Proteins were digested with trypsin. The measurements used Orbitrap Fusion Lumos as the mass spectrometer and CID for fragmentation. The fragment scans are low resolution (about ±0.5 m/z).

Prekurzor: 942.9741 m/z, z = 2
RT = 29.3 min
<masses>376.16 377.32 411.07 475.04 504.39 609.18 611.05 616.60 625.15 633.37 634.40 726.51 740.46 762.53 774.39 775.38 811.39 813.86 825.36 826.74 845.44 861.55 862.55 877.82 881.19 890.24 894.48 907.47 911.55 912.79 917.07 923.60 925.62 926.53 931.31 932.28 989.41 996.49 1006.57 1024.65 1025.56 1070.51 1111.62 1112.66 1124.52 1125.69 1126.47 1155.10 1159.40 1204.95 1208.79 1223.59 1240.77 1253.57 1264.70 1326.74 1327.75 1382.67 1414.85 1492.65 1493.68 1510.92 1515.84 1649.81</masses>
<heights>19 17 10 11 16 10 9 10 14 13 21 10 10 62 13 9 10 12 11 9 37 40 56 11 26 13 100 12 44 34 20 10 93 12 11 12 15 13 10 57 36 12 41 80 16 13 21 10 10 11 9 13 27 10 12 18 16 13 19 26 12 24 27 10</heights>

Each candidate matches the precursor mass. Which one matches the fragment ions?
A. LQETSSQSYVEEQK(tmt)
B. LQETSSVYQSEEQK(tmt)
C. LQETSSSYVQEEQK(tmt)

Option A. Number of matched b and y ions: 9 for A, 5 for B and 7 for C.

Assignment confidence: 0.99
Explained peaks: 504.39 (y2); 633.37 (y3); 762.53 (y4); 774.39 (b7); 861.55 (y5); 996.49 (a9); 1006.57 (y6-H2O or b9-H2O); 1024.65 (y6); 1025.56 (y6 isotope); 1111.62 (y7); 1326.74 (y9); 1327.75 (y9 isotope); 1492.65 (b13-NH3); 1493.68 (b13-NH3 isotope)